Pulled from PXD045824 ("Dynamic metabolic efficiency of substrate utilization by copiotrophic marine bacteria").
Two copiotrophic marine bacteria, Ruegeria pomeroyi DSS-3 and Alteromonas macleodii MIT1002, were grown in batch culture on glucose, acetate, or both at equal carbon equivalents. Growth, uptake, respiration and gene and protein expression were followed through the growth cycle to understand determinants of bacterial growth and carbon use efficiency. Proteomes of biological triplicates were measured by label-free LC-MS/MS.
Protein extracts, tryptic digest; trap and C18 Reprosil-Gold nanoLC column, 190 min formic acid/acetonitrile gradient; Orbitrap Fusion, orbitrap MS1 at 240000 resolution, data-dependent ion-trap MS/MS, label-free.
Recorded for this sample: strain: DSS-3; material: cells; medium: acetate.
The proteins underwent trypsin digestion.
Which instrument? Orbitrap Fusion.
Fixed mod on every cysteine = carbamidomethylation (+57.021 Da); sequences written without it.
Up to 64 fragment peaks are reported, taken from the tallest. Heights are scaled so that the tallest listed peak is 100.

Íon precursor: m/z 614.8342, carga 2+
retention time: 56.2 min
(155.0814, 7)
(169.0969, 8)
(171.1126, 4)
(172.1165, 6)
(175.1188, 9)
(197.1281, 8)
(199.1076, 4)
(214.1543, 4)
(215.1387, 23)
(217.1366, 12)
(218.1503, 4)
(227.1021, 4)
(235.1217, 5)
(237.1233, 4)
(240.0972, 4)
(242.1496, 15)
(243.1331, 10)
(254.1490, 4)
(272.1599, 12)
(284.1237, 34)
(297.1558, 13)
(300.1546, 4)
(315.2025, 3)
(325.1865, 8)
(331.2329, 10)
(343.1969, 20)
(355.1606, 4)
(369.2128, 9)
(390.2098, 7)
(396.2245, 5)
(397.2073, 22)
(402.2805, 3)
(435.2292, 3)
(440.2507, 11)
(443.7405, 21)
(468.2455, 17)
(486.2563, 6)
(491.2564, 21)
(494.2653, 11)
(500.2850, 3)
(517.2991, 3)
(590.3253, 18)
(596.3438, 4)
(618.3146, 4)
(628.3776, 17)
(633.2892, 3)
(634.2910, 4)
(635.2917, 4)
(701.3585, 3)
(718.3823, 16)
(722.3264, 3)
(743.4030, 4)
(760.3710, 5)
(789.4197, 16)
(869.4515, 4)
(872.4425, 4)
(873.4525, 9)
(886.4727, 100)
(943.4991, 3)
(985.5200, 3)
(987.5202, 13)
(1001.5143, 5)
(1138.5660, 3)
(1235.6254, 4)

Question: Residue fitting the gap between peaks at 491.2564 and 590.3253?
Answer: The peaks are 99.0689 apart, matching valine (V) with residue mass 99.0684.

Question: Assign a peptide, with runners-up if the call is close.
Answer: AGITPAQVTGTGR (0.99)

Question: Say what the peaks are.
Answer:
169.0969 internal PA
171.1126 internal GI
175.1188 y1
197.1281 internal IT-H2O
199.1076 internal TP
214.1543 a3
215.1387 internal IT
242.1496 b3
254.1490 internal GIT-H2O
272.1599 internal GIT
297.1558 internal PAQ
315.2025 a4
325.1865 b4-H2O
343.1969 b4
369.2128 internal GITP
390.2098 y4
396.2245 internal PAQV
435.2292 y9-NH3²⁺
440.2507 b5
443.7405 y9²⁺
491.2564 y5
494.2653 y10²⁺
590.3253 y6
701.3585 y7-NH3
718.3823 y7
789.4197 y8
869.4515 y9-NH3
886.4727 y9
987.5202 y10

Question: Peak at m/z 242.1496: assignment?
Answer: The peak at m/z 242.1496 is the ion b3, which here means the first 3 residues (AGI), charge 1+.

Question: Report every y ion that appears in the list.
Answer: y1, y4, y5, y6, y7, y8, y9 and y10.